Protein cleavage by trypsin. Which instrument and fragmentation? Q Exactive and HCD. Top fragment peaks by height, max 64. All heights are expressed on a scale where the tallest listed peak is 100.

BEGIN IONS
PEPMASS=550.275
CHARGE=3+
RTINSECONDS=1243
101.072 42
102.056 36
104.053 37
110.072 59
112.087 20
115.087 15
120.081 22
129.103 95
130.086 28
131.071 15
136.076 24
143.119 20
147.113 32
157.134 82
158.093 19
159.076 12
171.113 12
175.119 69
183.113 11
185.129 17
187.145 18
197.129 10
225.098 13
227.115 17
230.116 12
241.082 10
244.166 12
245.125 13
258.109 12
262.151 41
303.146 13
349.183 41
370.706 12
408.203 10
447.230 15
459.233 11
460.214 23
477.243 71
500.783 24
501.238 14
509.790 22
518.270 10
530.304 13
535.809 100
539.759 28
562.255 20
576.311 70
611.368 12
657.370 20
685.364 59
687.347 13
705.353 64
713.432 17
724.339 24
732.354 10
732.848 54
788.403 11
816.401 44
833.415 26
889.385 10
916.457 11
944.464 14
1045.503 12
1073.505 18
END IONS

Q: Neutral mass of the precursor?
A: Computed: 1647.803 Da. Method: (m/z − 1.00728) × 3.

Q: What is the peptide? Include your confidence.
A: ALSRQEMQEVQSSR
Match probability: 0.99
Runners-up: none found

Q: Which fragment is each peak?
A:
175.12: y1
262.15: y2
349.18: y3
477.24: y4
576.31: y5
705.35: y6
833.42: y7
732.85: y12 2+
185.13: b2
685.36: b6
816.40: b7
944.46: b8
1073.51: b9
158.09: y1-NH3
245.13: y2-NH3
459.23: y4-H2O
460.21: y4-NH3
230.12: y4-H2O 2+
687.35: y6-H2O
408.20: y7-H2O 2+
724.34: y12-NH3 2+
157.13: a2
244.17: a3
657.37: a6
258.11: QE internal
101.07: immonium Q
102.06: immonium E
104.05: immonium M
112.09: immonium R-NH3

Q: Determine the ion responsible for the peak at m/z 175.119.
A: That peak, m/z 175.119, is y1: the last residue (R), charge 1+.

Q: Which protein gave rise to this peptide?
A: Heterogeneous nuclear ribonucleoproteins A2/B1 (HNRNPA2B1, P22626), residues 187 to 200.

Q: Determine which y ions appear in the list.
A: y1, y2, y3, y4, y5, y6, y7 and y12.